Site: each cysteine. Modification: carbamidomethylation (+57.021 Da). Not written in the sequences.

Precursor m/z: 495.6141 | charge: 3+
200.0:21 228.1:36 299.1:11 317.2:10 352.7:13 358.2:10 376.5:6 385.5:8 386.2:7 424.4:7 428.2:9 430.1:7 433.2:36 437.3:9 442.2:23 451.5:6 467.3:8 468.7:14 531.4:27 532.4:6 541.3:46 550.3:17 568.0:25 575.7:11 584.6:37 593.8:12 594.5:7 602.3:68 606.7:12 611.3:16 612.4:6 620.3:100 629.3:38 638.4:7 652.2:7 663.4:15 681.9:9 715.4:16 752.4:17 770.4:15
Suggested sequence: NLASPEGTLATLGLK, probability 0.99
PTMs: none
Chemical formula: C65H113N17O22
Monoisotopic mass: 1483.8246 Da
Precursor neutral mass: 1483.820 Da
Order taken from the database: N1-L2, P5-E6, G7-T8, G13-K15
Annotated peaks: a2 (200.0); b2 (228.1); b3 (299.1); y3 (317.2); y7++ or a4 (358.2); b8-H2O++ (376.5); b8++ (385.5); b4 (386.2); y4 (430.1); b9-H2O++ (433.2); y9++ (437.3); b9++ (442.2); b10-H2O++ (468.7); y5 (531.4); y5 isotope (532.4); y11++ (550.3); b12-H2O++ (575.7); b12++ (584.6); y12++ (593.8); y6 (602.3); y13++ (629.3); b7-NH3 (652.2); y7 (715.4); b8 (770.4)

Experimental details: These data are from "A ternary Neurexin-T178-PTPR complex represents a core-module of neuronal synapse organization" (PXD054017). Species in the dataset: Mus musculus and Rattus norvegicus. Sample conditions: material: brain membrane fraction; genotype: NRX3 knockout; treatment: affinity purification with anti-NRX3; method: Orbitrap Elite, CID top10. Cleaved with trypsin. Fragmentation type: CID. Fragments were measured at unit resolution, so match them within 0.5 m/z.